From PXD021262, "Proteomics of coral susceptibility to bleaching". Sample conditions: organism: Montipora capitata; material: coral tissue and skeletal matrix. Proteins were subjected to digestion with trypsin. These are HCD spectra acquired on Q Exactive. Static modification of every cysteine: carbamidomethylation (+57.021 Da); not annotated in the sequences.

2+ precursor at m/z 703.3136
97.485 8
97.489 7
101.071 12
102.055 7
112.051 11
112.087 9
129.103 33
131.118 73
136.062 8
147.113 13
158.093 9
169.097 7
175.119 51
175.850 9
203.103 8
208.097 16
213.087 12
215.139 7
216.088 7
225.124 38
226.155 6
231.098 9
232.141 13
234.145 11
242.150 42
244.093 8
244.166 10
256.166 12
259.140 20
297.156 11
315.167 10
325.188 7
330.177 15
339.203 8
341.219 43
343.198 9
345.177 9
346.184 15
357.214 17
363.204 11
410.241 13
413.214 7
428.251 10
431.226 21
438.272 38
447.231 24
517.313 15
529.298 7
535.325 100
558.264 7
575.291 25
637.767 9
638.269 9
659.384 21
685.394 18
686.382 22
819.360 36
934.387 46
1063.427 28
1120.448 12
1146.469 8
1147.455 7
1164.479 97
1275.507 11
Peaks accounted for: 175.119 y1 +R, 232.141 y2 +G, 346.184 y3 +N, 447.231 y4 +T, 575.291 y5 +Q, 819.360 y7 +DE, 934.387 y8 +D, 1063.427 y9 +E, 1164.479 y10 +T, 242.150 b2 +LQ, 343.198 b3 +T, 158.093 y1-17, 558.264 y5-17, 1146.469 y10-18, 1147.455 y10-17, 1275.507 y11-17, 637.767 y11-18^2, 225.124 b2-17, 325.188 b3-18, 203.103 int TE-28, 213.087 int TE-18, 231.098 int TE, 101.071 imm Q, 102.055 imm E, 112.087 imm R-17, 638.269 y11-18^2 13C
Match: LQTEDDEQTNGR
Certainty: high
Modified residues: none
Chemical formula: C54H88N18O26
Calculated monoisotopic mass: 1404.6117 Da
Intensity explained: 45%
Measured neutral mass: 1404.613 Da
Stretches of unproven order: L1-Q2, D6-E7